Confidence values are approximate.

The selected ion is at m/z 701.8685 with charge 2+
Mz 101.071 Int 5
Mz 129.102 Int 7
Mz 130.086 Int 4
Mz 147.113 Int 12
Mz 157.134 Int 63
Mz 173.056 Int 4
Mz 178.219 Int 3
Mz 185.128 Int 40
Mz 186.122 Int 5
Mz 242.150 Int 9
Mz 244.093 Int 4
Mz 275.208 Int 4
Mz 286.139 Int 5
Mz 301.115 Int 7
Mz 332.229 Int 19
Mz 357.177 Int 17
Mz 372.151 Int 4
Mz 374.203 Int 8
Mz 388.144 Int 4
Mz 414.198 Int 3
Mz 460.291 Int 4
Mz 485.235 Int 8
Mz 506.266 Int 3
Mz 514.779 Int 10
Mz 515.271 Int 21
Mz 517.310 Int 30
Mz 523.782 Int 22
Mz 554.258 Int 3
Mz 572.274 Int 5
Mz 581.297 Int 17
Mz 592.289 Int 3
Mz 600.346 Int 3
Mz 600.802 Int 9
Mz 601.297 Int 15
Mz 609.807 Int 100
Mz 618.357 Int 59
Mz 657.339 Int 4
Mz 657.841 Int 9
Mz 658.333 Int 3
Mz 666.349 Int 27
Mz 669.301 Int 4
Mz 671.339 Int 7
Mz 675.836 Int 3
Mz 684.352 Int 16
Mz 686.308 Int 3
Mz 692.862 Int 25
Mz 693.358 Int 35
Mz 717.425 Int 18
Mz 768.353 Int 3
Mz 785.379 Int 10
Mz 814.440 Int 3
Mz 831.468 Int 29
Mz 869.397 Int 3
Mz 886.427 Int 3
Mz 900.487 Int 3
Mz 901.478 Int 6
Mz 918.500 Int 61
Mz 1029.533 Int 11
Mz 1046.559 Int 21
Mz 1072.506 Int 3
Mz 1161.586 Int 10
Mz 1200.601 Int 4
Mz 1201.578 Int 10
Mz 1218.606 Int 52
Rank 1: ALGDQSNVTGQGKK
Conf.: very high
PTMs: none
Formula: C57H99N19O22
Calculated monoisotopic mass: 1401.7212 Da
Mass error: +0.9 ppm
Matched intensity: 94%
Neutral mass: 1401.722 Da
Assignments:
101.071  immonium Q
129.102  y1-H2O
130.086  y1-NH3
147.113  y1
157.134  a2
173.056  int(GD)
185.128  b2
186.122  int(GK)
242.150  b3
244.093  int(DQ)
275.208  y2
286.139  int(LGD)
301.115  int(GDQ)
332.229  y3
357.177  b4
388.144  int(GDQS)
414.198  int(LGDQ)
460.291  y4
485.235  b5
514.779  y10-H2O^2+
515.271  y10-NH3^2+
517.310  y5
523.782  y10^2+
554.258  b6-H2O
581.297  y11^2+
600.346  y6-H2O
600.802  y12-H2O^2+
601.297  y12-NH3^2+
609.807  y12^2+
618.357  y6
657.339  y13-H2O^2+
657.841  y13-NH3^2+
658.333  y13-NH3^2+ 13C
666.349  y13^2+
686.308  b7
692.862  prec-H2O^2+
693.358  prec-NH3^2+
717.425  y7
768.353  b8-NH3
785.379  b8
814.440  y8-NH3
831.468  y8
869.397  b9-NH3
886.427  b9
900.487  y9-H2O
901.478  y9-NH3
918.500  y9
1029.533  y10-NH3
1046.559  y10
1161.586  y11
1200.601  y12-H2O
1201.578  y12-NH3
1218.606  y12

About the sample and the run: Acquisition: HCD on Orbitrap Fusion ETD. Material: synthetic peptides.